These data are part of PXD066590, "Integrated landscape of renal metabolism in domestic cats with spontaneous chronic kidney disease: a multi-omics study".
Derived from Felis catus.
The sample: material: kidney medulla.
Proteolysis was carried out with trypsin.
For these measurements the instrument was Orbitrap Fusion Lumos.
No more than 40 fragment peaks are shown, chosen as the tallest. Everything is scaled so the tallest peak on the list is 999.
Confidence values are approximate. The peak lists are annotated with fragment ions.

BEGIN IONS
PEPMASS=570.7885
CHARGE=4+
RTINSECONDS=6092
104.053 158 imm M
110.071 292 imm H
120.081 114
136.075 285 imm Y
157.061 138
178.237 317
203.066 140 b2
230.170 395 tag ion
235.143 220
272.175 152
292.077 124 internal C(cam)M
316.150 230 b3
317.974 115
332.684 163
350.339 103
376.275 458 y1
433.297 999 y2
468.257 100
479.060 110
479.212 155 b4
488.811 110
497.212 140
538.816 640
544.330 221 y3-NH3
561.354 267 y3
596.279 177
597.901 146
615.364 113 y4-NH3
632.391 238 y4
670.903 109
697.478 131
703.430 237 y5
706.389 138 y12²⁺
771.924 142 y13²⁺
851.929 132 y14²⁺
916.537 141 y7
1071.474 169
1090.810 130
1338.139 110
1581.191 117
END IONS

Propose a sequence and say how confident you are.
SDIYVC(cam)MISSAHNVAAQGK(tmt)
Match confidence: 99%

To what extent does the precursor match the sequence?
Taking 570.7883 as the calculated m/z, the error equals +0.3 ppm.